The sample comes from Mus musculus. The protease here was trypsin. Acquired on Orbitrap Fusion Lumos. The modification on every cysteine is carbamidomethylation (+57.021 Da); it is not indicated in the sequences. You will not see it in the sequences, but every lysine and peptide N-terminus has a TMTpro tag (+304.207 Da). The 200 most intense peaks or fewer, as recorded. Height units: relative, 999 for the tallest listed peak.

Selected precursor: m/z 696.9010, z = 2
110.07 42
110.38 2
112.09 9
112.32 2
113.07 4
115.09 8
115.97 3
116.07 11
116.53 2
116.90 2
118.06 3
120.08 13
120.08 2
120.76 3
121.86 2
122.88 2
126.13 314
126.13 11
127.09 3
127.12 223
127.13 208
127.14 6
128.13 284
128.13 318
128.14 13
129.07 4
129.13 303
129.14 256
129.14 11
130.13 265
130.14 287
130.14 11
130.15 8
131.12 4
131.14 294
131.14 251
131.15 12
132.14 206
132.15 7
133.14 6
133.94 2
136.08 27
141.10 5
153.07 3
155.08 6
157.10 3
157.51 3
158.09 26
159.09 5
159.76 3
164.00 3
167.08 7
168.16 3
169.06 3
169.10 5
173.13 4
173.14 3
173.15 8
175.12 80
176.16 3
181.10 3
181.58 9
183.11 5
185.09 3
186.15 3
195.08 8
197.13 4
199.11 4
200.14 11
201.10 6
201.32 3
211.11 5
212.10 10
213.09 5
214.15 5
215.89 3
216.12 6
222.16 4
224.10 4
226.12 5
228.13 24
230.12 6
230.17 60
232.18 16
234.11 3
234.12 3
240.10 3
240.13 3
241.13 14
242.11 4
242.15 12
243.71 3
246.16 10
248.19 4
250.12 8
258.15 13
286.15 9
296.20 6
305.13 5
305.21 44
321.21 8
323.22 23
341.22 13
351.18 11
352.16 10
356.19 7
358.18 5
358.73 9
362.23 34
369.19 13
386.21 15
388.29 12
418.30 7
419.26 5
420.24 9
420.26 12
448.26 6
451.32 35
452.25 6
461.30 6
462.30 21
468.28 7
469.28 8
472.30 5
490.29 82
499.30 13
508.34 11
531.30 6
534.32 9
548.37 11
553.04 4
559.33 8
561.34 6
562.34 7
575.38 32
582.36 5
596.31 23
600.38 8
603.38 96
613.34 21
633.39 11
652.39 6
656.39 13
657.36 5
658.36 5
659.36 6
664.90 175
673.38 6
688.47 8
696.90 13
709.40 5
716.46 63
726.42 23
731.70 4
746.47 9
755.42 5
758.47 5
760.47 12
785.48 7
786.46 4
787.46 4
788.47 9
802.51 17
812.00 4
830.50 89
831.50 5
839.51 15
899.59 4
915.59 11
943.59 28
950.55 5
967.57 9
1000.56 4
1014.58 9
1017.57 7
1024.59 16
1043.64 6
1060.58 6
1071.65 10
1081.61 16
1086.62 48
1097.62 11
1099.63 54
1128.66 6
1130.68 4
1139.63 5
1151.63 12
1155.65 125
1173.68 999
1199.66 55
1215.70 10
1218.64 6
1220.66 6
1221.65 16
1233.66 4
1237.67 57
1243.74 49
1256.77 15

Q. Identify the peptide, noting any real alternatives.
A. GQILNIQM[Oxidation]R (secure, 99%)

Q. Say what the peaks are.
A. 128.13 = tag reporter, 126.13 = tag reporter, 129.13 = tag reporter, 131.14 = tag reporter, 130.14 = tag reporter, 128.13 = tag reporter, 130.13 = tag reporter, 129.14 = tag reporter, 131.14 = tag reporter, 127.12 = tag reporter, 127.13 = tag reporter, 132.14 = tag reporter, 664.90 = precursor-CH4SO++, 603.38 = b3, 830.50 = b5, 490.29 = b2, 175.12 = y1, 716.46 = b4, 305.21 = cleaved tag, 362.23 = b1, 575.38 = a3, 943.59 = b6, 158.09 = y1-NH3, 726.42 = y6-CH4SO, 462.30 = a2, 613.34 = y5-CH4SO, 802.51 = a5, 386.21 = y3-CH4SO, 839.51 = y7-CH4SO, 128.14 = tag reporter, 499.30 = y4-CH4SO, 258.15 = y2-CH4SO, 696.90 = precursor++, 131.15 = tag reporter, 130.14 = tag reporter, 129.14 = tag reporter, 126.13 = tag reporter, 915.59 = a6, 1071.65 = b7, 112.09 = immonium R-NH3, 967.57 = y8-CH4SO, 130.15 = tag reporter, 688.47 = a4, 132.15 = tag reporter, 133.14 = tag reporter, 127.14 = tag reporter, 305.13 = y2-NH3